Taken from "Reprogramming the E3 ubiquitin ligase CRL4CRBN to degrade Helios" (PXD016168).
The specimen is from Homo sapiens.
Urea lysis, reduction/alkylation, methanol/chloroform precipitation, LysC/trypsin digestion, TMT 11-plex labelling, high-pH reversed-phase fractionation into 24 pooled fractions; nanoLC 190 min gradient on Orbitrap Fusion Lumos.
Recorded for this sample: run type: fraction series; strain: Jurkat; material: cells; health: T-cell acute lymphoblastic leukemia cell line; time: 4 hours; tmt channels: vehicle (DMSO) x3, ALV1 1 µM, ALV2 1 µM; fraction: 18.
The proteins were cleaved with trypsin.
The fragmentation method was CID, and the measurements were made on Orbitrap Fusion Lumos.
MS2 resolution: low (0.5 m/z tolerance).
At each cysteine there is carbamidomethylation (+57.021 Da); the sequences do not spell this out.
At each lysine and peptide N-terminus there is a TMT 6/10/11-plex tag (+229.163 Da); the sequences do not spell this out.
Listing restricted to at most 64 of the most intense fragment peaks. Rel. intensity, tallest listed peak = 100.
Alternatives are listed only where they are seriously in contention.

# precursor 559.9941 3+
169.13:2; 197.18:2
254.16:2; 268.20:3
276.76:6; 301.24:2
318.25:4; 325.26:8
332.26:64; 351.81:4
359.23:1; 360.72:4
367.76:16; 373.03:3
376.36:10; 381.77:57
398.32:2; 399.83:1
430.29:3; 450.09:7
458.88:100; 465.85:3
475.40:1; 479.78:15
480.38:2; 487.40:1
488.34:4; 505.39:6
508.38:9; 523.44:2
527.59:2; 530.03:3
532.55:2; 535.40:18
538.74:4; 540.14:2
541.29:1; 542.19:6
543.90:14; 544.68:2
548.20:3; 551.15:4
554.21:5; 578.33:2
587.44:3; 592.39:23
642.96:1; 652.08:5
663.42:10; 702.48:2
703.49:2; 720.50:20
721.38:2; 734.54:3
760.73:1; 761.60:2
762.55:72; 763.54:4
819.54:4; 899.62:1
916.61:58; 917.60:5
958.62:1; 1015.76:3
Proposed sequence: APHQVPVQSEK (high)
Modified residues: only the fixed ones; Elemental formula: C69[13C]8H126N18[15N]2O21; Theoretical neutral mass: 1676.9615 Da; Precursor mass error: -0.6 ppm; Share of listed intensity explained: 82%; Bonds covered: 10 of 10; Protein's organism: Homo sapiens; Precursor neutral mass: 1676.960 Da
Peak annotations: y1+ at 376.36 | y2+ at 505.39 | y3+ at 592.39 | y4+ at 720.50 | y5+ at 819.54 | y6+ at 916.61 | y6++ at 458.88 | y7+ at 1015.76 | y7++ at 508.38 | b1+ at 301.24 | b2+ at 398.32 | b3+ at 535.40 | b3++ at 268.20 | b4+ at 663.42 | b4++ at 332.26 | b5+ at 762.55 | b5++ at 381.77 | b6++ at 430.29 | b7+ at 958.62 | b7++ at 479.78 | b8++ at 543.90 | b9++ at 587.44 | b10++ at 652.08 | y2-NH3+ at 488.34 | y4-H2O+ at 702.48 | y4+ 13C at 721.38 | b5+ 13C at 763.54 | y6+ 13C at 917.60